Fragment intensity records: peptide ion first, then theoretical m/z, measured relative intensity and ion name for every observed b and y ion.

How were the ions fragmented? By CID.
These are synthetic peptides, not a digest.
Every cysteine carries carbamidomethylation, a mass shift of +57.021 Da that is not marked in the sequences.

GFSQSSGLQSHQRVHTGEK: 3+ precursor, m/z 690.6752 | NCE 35
205.097: 15 (b2)
276.155: 2 (y2)
286.145: 6 (y5++)
292.129: 35 (b3)
333.177: 8 (y3)
413.730: 13 (y7++)
420.188: 14 (b4)
434.225: 25 (y4)
477.759: 32 (y8++)
507.220: 27 (b5)
546.289: 39 (y9++)
558.757: 14 (b11++)
571.283: 24 (y5)
589.805: 96 (y10++)
594.252: 71 (b6)
622.786: 629 (b12++)
651.273: 21 (b7)
653.834: 48 (y11++)
670.352: 24 (y6)
710.376: 61 (y12++)
738.887: 313 (y13++)
750.371: 23 (b14++)
764.357: 22 (b8)
782.403: 559 (y14++)
818.901: 46 (b15++)
825.919: 999 (y15++)
826.453: 999 (y7)
889.948: 256 (y16++)
892.416: 18 (b9)
933.464: 792 (y17++)
954.512: 15 (y8)
962.456: 74 (b18++)
979.448: 9 (b10)
1006.998: 4 (y18++)
1091.570: 3 (y9)
1116.507: 10 (b11)
1178.603: 2 (y10)
1244.565: 2 (b12)
1499.735: 1 (b14)

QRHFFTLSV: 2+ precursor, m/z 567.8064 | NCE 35
205.118: 166 (y2)
285.151: 104 (b4++)
285.167: 104 (b2)
318.202: 63 (y3)
358.685: 43 (b5++)
409.209: 224 (b6++)
419.250: 74 (y4)
422.226: 73 (b3)
425.727: 4 (y7++)
465.751: 771 (b7++)
503.777: 9 (y8++)
509.267: 999 (b8++)
566.318: 4 (y5)
569.294: 14 (b4)
713.387: 36 (y6)
716.363: 285 (b5)
817.410: 154 (b6)
850.446: 113 (y7)
930.494: 174 (b7)
1006.547: 2 (y8)
1017.526: 12 (b8)

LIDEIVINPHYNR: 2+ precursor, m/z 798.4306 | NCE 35
227.175: 4 (b2)
289.162: 40 (y2)
342.202: 61 (b3)
400.694: 4 (y6++)
452.225: 125 (y3)
457.236: 79 (y7++)
471.245: 215 (b4)
506.770: 13 (y8++)
563.312: 26 (y9++)
584.329: 139 (b5)
589.284: 93 (y4)
627.833: 66 (y10++)
654.353: 4 (b11++)
683.397: 406 (b6)
685.347: 222 (y11++)
686.337: 999 (y5)
711.375: 4 (b12++)
741.889: 21 (y12++)
796.482: 1 (b7)
800.380: 8 (y6)
910.524: 107 (b8)
913.464: 650 (y7)
1007.577: 9 (b9)
1012.532: 626 (y8)
1125.616: 112 (y9)
1144.636: 88 (b10)
1254.659: 21 (y10)
1307.699: 62 (b11)
1369.686: 53 (y11)
1421.742: 30 (b12)
1482.770: 2 (y12)